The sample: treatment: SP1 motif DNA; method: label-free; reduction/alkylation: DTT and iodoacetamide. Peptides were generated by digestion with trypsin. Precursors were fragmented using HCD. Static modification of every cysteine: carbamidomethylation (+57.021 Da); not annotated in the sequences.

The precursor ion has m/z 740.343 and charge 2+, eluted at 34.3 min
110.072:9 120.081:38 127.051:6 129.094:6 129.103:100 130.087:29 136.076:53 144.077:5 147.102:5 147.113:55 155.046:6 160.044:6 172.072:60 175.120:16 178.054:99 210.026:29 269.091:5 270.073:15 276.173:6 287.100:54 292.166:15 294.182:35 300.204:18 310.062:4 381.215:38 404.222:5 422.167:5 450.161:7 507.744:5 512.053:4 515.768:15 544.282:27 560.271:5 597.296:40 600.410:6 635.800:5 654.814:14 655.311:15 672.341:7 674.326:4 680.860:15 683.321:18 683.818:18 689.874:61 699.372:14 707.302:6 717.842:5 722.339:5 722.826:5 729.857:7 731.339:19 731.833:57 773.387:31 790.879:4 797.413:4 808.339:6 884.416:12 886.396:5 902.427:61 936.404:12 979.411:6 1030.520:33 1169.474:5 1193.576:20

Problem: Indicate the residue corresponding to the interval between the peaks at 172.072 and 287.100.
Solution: The difference is 115.028, which corresponds to aspartate (D), residue mass 115.027.

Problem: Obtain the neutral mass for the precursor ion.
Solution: The calculation (m/z − 1.00728) × 2 returns 1478.671 Da.

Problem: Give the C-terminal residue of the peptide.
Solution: Lysine (K).

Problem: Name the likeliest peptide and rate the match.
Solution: NGDYKETQYSFK [99%]

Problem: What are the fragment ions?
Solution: immonium F at 120.081, y1-H2O at 129.103, y1-NH3 at 130.087, immonium Y at 136.076, a2 at 144.077, y1 at 147.113, b2-NH3 at 155.046, b2 at 172.072, b3-H2O at 269.091, b3-NH3 at 270.073, y2-H2O at 276.173, b3 at 287.100, internal YK at 292.166, y2 at 294.182, y3 at 381.215, a4 at 422.167, b4 at 450.161, y8++ at 515.768, y4 at 544.282, y9++ at 597.296, y10++ at 654.814, y5-NH3 at 655.311, y5 at 672.341, y11-H2O++ at 674.326, y11++ at 683.321, y11++ 13C at 683.818, b6 at 707.302, parent-H2O++ at 731.339, parent-NH3++ at 731.833, y6 at 773.387, b7 at 808.339, y7-H2O at 884.416, y7 at 902.427, b8 at 936.404, y8 at 1030.520, b10-NH3 at 1169.474, y9 at 1193.576